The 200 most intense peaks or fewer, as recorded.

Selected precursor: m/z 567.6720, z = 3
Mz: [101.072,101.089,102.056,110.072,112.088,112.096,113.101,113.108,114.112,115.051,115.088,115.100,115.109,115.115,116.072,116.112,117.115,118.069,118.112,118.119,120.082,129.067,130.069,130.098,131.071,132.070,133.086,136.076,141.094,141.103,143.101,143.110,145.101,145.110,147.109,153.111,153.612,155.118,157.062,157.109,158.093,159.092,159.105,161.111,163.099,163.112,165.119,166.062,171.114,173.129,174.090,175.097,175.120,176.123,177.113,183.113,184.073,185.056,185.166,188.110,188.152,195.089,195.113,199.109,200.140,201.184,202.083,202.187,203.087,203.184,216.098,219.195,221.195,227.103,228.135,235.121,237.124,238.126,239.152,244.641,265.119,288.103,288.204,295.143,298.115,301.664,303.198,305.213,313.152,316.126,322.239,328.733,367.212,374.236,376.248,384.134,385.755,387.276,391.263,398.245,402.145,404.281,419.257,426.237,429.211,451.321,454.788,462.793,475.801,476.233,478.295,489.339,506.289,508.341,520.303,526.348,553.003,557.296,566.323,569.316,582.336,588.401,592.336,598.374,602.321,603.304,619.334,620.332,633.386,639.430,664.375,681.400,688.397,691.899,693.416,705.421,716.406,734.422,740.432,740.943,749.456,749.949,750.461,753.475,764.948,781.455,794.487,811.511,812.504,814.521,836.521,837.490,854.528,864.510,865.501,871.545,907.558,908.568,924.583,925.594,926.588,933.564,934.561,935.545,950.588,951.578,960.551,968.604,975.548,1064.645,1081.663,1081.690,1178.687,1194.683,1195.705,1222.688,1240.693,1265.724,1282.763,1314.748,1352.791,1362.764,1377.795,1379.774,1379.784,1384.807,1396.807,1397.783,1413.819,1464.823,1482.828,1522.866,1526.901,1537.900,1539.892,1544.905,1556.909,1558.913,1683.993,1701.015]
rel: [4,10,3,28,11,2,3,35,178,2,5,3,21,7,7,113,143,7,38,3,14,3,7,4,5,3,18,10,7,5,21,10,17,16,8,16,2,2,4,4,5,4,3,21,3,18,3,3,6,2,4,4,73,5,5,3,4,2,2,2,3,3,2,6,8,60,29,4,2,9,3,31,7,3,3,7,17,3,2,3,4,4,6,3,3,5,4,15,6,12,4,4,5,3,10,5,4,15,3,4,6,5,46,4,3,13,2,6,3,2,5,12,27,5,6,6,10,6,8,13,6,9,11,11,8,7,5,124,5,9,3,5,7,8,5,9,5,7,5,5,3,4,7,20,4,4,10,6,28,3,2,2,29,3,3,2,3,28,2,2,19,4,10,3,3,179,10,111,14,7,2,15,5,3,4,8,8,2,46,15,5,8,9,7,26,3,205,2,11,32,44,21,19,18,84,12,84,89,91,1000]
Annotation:
immonium R-NH3	112.088
reporter ion	113.108
reporter ion	114.112
reporter ion	115.109
reporter ion	115.115
reporter ion	116.112
reporter ion	117.115
reporter ion	118.112
reporter ion	118.119
y1-H2O	157.109
y1-NH3	158.093
y1	175.120
y1 13C	176.123
y2	288.204
PTN-H2O internal	295.143
intact tag	305.213
PTN internal	313.152
y5(2+)	328.733
y6(2+)	385.755
y3	387.276
a1	391.263
b1	419.257
NIPT internal	426.237
y8-H2O(2+)	475.801
a2	478.295
b2	506.289
y4-NH3	526.348
PTNLR internal	582.336
a3	592.336
y10(2+)	598.374
b3-H2O	602.321
b3-NH3	603.304
b3	620.332
y5-NH3	639.430
y6-NH3	753.475
y7-NH3	854.528
y7	871.545
y8-H2O	950.588
y8-NH3	951.578
y8	968.604
y9	1081.690
y11	1282.763
b9	1314.748
b10	1413.819
b11	1526.901
p	1701.015
Candidates, best first:
1. [iTRAQ8plex]-NSNIPTNLRVLR (prob. 0.99)
Mass error: -3.4 ppm
Bond coverage: 10 of 11
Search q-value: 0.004
Protein's organism: Homo sapiens
Observed mass: 1699.994 Da
Order not fixed by the main ion series: L8-R9

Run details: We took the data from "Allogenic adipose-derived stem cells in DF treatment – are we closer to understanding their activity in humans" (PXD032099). Biological source: Homo sapiens. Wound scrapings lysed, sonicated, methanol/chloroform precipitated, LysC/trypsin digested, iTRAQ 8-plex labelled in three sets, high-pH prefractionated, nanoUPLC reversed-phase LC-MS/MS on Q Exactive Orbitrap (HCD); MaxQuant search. The sample: material: wound scraping; clinical group: neuropathic diabetic foot ulcer. Protease for the digest: trypsin. The spectra were recorded on Q Exactive. Where isotope peaks gave a fragment's charge, it was converted to its singly charged m/z.